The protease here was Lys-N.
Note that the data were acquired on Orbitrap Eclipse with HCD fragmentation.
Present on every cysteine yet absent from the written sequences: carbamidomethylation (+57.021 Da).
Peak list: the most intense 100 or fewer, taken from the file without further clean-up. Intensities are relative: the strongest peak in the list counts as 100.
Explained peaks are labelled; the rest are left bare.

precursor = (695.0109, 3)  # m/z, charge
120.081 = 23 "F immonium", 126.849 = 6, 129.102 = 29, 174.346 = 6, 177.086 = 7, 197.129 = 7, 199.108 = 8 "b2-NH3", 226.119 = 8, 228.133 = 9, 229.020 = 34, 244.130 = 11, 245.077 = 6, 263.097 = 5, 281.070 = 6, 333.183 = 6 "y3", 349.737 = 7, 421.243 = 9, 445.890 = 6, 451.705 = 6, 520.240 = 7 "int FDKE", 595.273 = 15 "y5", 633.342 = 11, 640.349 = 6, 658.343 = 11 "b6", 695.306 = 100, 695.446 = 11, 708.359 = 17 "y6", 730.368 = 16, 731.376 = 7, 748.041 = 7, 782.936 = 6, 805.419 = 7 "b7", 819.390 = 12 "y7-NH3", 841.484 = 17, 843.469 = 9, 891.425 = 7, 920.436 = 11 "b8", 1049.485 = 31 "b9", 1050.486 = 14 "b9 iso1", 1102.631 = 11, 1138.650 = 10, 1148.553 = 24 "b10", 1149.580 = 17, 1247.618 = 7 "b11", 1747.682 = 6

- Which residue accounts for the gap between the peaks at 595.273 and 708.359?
  Observed difference: 113.086. Matching residue: leucine or isoleucine (L/I). Residue mass: 113.084.

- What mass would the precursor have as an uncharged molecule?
  Using (m/z − 1.00728) × 3, the mass is 2082.011 Da.

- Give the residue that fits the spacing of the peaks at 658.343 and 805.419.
  Subtraction gives 147.076, which matches the residue mass of phenylalanine (F) (147.068).

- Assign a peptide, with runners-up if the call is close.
  KSVDEVFDEVVQIFDKEG
Match probability: 99%

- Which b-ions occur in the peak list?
  b6, b7, b8, b9, b10 and b11.

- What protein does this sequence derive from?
  UMP-CMP kinase (CMPK1, P30085), residues 179 to 196.